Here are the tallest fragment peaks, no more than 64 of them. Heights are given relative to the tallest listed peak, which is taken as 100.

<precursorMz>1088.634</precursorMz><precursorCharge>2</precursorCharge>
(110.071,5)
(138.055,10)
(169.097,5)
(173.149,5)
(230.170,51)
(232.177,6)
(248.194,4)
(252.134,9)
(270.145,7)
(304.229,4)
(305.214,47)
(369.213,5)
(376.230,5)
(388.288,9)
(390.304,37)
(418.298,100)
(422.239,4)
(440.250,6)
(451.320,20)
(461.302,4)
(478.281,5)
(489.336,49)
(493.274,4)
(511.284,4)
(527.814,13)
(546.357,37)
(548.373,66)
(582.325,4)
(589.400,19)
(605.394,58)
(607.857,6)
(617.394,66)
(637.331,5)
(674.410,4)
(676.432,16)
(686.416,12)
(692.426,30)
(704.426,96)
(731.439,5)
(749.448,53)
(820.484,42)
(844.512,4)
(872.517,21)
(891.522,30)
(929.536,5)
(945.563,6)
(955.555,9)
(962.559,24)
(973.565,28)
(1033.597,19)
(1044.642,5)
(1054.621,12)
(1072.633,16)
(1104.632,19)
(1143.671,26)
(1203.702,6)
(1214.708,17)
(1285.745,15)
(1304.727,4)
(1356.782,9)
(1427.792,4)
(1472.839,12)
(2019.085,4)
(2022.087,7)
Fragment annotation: PA internal 169.097, PAT-H2O internal 252.134, PAT internal 270.145, whole tag 305.214, PATV internal 369.213, a(1) 390.304, b(1) 418.298, PATVA internal 440.250, y(1) 451.320, b(2) 489.336, PATVAA internal 511.284, b(3) 546.357, y(2) 548.373, a(4) 589.400, y(3) 605.394, b(4) 617.394, y(4)-H2O 674.410, a(5) 676.432, b(5)-H2O 686.416, y(4) 692.426, b(5) 704.426, y(5)-H2O 731.439, y(5) 749.448, y(6) 820.484, b(7) 872.517, y(7) 891.522, a(8) 945.563, b(8)-H2O 955.555, y(8) 962.559, b(8) 973.565, y(9) 1033.597, a(9) 1044.642, b(9)-H2O 1054.621, b(9) 1072.633, y(10) 1104.632, b(10) 1143.671, y(11) 1203.702, b(11) 1214.708, b(12) 1285.745, b(13) 1356.782, y(14) 1472.839
Ranking:
* (tmtpro)-LAGASPATVAAAAAGSGPK(tmtpro), very high, 99%
Mods: a TMTpro tag on the N-terminus and a TMTpro tag on K19
Chemical formula: C83[13C]14H164N22[15N]4O29
Monoisotopic mass: 2175.2509 Da
Bond coverage: 17 of 18
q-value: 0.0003
Taxon: Homo sapiens
Precursor neutral mass: 2175.253 Da
Residues the ladder does not order: P6-A7

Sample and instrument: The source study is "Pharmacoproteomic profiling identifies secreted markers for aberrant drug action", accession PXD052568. Material from Homo sapiens was analysed. Sample details: strain: HepaRG. Protease: trypsin.